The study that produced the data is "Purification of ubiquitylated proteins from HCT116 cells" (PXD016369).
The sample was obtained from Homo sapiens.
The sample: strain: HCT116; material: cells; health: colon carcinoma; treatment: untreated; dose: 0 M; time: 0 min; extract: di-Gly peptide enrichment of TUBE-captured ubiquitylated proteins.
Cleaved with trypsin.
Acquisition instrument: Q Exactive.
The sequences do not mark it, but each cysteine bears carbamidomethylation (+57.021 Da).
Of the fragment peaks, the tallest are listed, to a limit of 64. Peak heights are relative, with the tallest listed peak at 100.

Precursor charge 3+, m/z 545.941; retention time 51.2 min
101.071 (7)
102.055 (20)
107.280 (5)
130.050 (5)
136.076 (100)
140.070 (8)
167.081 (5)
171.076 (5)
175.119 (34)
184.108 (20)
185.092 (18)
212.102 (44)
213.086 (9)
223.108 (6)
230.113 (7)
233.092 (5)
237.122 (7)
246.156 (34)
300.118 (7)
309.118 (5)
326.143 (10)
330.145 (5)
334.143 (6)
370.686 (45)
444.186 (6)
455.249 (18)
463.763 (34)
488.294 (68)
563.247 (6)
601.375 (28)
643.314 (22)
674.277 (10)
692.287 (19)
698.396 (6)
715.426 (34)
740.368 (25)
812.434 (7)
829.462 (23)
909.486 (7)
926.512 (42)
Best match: QTYSTEPNNLK[+114.0429]AR
Chance of being right: 99%
Modified residues: a diglycine remnant of ubiquitin on K11
Elemental formula: C68H110N22O25
Theoretical neutral mass: 1634.8012 Da
Explained intensity: 72%
Backbone bonds with an ion: 8 of 12
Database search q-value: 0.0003
Protein match: Large ribosomal subunit protein eL28 (RPL28, P46779)
Residues: 23-35
Organism: Homo sapiens
Ions assigned: 101.071 (a1+), 102.055 (immonium E), 136.076 (immonium Y), 175.119 (y1+), 212.102 (b2-H2O+), 213.086 (b2-NH3+), 230.113 (b2+), 246.156 (y2+), 326.143 (internal-PNN), 455.249 (y7-NH3++), 463.763 (y7++), 488.294 (y3+), 563.247 (b5-H2O+), 601.375 (y4+), 692.287 (b6-H2O+), 698.396 (y5-NH3+), 715.426 (y5+), 812.434 (y6-NH3+), 829.462 (y6+), 909.486 (y7-NH3+), 926.512 (y7+)